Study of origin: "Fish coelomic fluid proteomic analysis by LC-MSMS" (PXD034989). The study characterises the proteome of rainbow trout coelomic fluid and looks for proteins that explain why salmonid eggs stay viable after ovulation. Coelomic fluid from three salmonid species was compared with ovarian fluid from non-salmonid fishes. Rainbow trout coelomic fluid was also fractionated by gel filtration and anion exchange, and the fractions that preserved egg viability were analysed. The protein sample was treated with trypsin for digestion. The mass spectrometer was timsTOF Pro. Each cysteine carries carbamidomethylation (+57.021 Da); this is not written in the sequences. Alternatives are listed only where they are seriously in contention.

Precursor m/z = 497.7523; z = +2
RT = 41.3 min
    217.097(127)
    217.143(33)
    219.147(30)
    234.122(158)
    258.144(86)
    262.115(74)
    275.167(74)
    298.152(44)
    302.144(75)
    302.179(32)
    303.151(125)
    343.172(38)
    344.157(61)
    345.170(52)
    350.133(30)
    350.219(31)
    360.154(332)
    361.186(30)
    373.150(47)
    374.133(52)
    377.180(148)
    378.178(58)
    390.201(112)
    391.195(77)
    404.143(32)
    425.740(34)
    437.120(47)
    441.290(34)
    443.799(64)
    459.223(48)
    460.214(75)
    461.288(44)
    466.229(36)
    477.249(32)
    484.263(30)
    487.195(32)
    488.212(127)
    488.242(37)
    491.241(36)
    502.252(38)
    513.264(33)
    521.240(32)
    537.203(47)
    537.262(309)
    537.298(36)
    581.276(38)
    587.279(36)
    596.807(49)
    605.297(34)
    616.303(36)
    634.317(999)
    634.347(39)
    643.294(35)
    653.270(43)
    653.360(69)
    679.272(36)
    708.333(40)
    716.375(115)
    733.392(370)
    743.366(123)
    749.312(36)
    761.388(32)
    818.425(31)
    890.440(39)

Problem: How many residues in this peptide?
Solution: Residues: 8.

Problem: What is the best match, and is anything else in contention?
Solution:
  NFVPFDQK | 98%

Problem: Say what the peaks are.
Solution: [(275.167, "y(2)"), (390.201, "y(3)"), (537.262, "y(4)"), (634.317, "y(5)"), (733.392, "y(6)"), (262.115, "b(2)"), (361.186, "b(3)"), (605.297, "b(5)"), (258.144, "y(2)-NH3"), (616.303, "y(5)-H2O"), (716.375, "y(6)-NH3"), (343.172, "b(3)-H2O"), (344.157, "b(3)-NH3"), (234.122, "a(2)"), (360.154, "internal-PFD"), (459.223, "internal-VPFD"), (488.212, "internal-PFDQ")]

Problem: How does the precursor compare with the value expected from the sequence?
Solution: Calculated m/z: 497.7533; error: -1.9 ppm.

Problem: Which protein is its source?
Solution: Alpha-2-macroglobulin (LOC113115116, A0A6P6QYB1, Carassius auratus), residues 152 to 159; number of other genes with the same peptide: 6.

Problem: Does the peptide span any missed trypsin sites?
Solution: Zero missed sites.